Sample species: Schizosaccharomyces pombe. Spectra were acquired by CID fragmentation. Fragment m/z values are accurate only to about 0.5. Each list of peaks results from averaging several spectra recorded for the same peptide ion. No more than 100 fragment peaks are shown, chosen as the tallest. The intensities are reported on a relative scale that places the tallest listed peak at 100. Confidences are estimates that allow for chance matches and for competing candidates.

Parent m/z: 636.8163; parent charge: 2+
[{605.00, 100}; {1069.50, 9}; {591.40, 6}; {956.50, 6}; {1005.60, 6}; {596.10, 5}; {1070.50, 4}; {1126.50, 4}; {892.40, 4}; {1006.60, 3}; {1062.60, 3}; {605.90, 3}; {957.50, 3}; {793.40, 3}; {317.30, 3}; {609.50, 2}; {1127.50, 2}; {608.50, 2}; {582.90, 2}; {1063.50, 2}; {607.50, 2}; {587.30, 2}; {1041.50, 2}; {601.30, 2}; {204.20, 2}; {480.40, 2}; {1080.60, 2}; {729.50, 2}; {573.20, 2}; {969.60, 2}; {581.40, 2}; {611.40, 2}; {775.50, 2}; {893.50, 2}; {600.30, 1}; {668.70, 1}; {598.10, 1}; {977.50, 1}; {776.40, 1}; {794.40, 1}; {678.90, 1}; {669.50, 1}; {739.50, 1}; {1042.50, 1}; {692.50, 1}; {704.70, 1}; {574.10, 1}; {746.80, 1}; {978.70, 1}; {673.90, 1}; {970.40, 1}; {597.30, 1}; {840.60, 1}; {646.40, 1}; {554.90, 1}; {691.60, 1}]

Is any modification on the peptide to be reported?
Yes. To be listed: oxidation on M1.

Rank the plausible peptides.
M(ox)RETASTYLGK [99%]

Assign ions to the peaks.
317.30 y3, 793.40 b7, 794.40 b7 13C, 956.50 b8, 957.50 b8 13C, 1069.50 b9, 1070.50 b9 13C, 1126.50 b10, 1127.50 b10 13C

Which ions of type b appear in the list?
b7, b8, b9 and b10.

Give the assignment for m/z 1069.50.
The annotation at m/z 1069.50 is b9, which stands for the first 9 residues (MRETASTYL), charge 1+.

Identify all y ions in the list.
y3.